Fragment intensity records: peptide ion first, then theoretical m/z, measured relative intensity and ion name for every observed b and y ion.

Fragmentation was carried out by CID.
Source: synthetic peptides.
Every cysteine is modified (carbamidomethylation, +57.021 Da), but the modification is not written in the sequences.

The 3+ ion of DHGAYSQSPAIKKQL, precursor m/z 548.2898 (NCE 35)
191.079 1 b4(2+)
253.093 5 b2
258.679 2 y4(2+)
260.160 3 y2
272.611 1 b5(2+)
310.115 3 b3
315.221 3 y5(2+)
316.127 1 b6(2+)
350.739 2 y6(2+)
380.156 2 b7(2+)
381.152 4 b4
388.255 6 y3
399.266 47 y7(2+)
423.672 6 b8(2+)
442.782 23 y8(2+)
472.199 7 b9(2+)
506.811 7 y9(2+)
507.717 7 b10(2+)
516.350 29 y4
544.215 1 b5
550.327 1 y10(2+)
564.259 2 b11(2+)
628.307 3 b12(2+)
629.434 9 y5
631.247 5 b6
631.859 19 y11(2+)
667.377 22 y12(2+)
692.354 15 b13(2+)
695.888 100 y13(2+)
700.472 18 y6
756.384 18 b14(2+)
759.306 5 b7
764.418 3 y14(2+)
797.524 38 y7
846.338 8 b8
884.556 8 y8
943.390 1 b9
1012.615 1 y9
1014.428 1 b10
1099.647 1 y10
1127.512 1 b11
1255.607 1 b12
1262.710 1 y11
1333.747 1 y12

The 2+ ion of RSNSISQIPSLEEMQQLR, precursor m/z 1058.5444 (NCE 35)
358.183 2 b3
416.262 3 y3
445.215 7 b4
492.267 6 b9(2+)
544.320 9 y4
558.299 8 b5
567.285 2 y9(2+)
592.325 7 b11(2+)
645.331 16 b6
656.846 4 b12(2+)
672.353 2 y11(2+)
675.361 52 y5
721.368 5 b13(2+)
773.390 28 b7
804.403 56 y6
886.474 86 b8
933.446 14 y7
936.978 5 y16(2+)
971.489 7 b17(2+)
980.494 2 y17(2+)
983.527 18 b9
1070.559 3 b10
1183.643 8 b11
1230.615 100 y10
1312.686 62 b12
1343.699 22 y11
1441.728 42 b13
1471.757 10 y12
1558.789 13 y13
1572.769 12 b14
1671.873 7 y14
1700.827 9 b15
1758.906 4 y15
1828.886 4 b16
1872.948 3 y16
1941.970 28 b17
1959.980 12 y17

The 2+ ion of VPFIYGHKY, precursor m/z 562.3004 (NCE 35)
182.081 7 y1
197.128 3 b2
252.632 1 y4(2+)
310.176 6 y2
334.164 1 y5(2+)
344.197 5 b3
447.235 3 y3
457.281 6 b4
471.763 25 b8(2+)
504.257 12 y4
512.766 100 y8(2+)
620.344 2 b5
667.320 23 y5
677.366 1 b6
780.404 14 y6
814.425 7 b7
927.472 17 y7
942.520 2 b8
1024.525 4 y8

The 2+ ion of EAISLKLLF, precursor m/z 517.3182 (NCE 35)
166.086 100 y1
201.087 22 b2
279.170 39 y2
314.171 22 b3
360.736 3 y6(2+)
378.237 5 b7(2+)
392.254 12 y3
401.203 5 b4
417.278 24 y7(2+)
434.779 8 b8(2+)
452.797 3 y8(2+)
520.349 1 y4
633.433 31 y5
642.382 2 b6
720.465 91 y6
755.466 15 b7
833.549 29 y7
868.550 81 b8
904.587 1 y8

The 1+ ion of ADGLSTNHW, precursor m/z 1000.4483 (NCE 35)
342.156 11 y2
357.177 1 b4
444.209 1 b5
456.199 5 y3
545.257 1 b6
557.247 4 y4
644.279 13 y5
659.299 2 b7
757.363 2 y6
796.358 72 b8
814.384 100 y7
929.411 2 y8